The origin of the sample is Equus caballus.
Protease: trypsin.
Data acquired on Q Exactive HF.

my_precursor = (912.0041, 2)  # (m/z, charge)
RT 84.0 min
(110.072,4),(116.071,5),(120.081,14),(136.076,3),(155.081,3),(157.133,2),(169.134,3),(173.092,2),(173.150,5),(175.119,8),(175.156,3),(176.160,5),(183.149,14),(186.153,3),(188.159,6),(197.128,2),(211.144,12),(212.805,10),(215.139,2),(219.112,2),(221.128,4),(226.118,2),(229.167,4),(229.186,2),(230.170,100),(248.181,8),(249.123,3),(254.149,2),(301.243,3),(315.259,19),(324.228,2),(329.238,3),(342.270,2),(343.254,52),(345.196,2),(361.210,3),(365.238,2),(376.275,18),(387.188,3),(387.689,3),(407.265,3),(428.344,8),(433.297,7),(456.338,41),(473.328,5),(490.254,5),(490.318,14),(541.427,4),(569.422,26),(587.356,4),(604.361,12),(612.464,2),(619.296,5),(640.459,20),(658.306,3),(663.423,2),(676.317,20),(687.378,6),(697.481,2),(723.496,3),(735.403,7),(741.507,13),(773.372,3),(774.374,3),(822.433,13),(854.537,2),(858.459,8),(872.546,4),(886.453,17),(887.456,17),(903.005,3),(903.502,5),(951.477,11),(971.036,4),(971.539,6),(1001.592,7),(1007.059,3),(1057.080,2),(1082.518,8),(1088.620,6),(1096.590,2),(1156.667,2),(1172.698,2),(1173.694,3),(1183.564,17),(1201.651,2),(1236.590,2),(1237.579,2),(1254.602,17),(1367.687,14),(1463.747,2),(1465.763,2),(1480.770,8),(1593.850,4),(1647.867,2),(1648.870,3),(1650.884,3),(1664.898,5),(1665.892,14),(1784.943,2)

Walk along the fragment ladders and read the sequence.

Precursor: m/z 912.0041; charge: 2+; neutral mass: 1821.994 Da.

Start at 19.018 (water plus a proton) and follow the y series from the C-terminus:
y1 376.275: +357.257 = K(+229.16)
y2 433.297: +57.022 = G
y3 490.318: +57.021 = G
y4 604.361: +114.043 = N
y5 735.403: +131.042 = M
y6 822.433: +87.030 = S
y7 951.477: +129.044 = E
y8 1082.518: +131.041 = M
y9 1183.564: +101.046 = T
y10 1254.602: +71.038 = A
y11 1367.687: +113.085 = L/I
y12 1480.770: +113.083 = L/I
Last y ion to whole peptide (MH+): 342.23 = L/I with the terminal +229.16

b series | from N-terminus | start H+ (1.007):
b1 343.254: +342.247 = L/I with the terminal +229.16
b2 456.338: +113.084 = L/I
b3 569.422: +113.084 = L/I
b4 640.459: +71.037 = A
b5 741.507: +101.048 = T
b6 872.546: +131.039 = M
b7 1001.592: +129.046 = E
b8 1088.620: +87.028 = S

The matching peptide is [+229.1629]-LILATMESMNGGK[+229.1629]; 1822.010 Da is its calculated mass. The steps do not tell L from I, so the letters chosen there are not shown by the ladders.

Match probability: 99%
Peak assignments:
ion	m/z
y1	376.275
y2	433.297
y3	490.318
y4	604.361
y5	735.403
y6	822.433
y7	951.477
y8	1082.518
y9	1183.564
y10	1254.602
y11	1367.687
y12	1480.770
b1	343.254
b2	456.338
b3	569.422
b4	640.459
b5	741.507
b6	872.546
b7	1001.592
b8	1088.620
y10-H2O	1236.590
y10-NH3	1237.579
y10-NH3++	619.296
y12-NH3	1463.747
b5-H2O	723.496
b6-H2O	854.537
b9-H2O	1201.651
a1	315.259
a2	428.344
a3	541.427
a4	612.464
parent-H2O++	903.005
parent-NH3++	903.502
AT-H2O internal	155.081
AT internal	173.092
whole tag	230.170